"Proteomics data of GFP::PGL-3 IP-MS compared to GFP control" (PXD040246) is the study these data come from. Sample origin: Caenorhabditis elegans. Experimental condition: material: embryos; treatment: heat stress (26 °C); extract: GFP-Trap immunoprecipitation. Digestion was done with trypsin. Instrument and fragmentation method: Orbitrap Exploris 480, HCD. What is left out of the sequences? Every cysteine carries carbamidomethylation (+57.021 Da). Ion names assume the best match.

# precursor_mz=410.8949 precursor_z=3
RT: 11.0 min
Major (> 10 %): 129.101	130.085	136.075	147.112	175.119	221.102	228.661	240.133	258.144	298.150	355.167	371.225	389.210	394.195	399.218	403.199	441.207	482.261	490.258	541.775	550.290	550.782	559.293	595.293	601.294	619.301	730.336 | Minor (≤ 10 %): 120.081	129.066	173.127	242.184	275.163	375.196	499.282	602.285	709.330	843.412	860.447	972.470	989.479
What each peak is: y1-H2O 129.101, y9 2+ 559.293, y9-NH3 2+ 550.782, y5 619.301, y4 490.258, y3 389.210, y2-NH3 258.144, b3 371.225, y1 147.112, y6-NH3 730.336, y9-H2O 2+ 550.290, y5-H2O 601.294, y1-NH3 130.085, y8 989.479, b2 242.184, y7-NH3 843.412, y7 860.447, KELQ internal 499.282, y8-NH3 972.470
Possible sequences:
1. IKELQETNQK, very high, 99%
Modified residues: none; Chemical formula: C52H91N15O19; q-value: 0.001; From protein: Intersectin-1 (itsn-1, A0A0K3AS36); Organism: Caenorhabditis elegans; Neutral mass: 1229.663 Da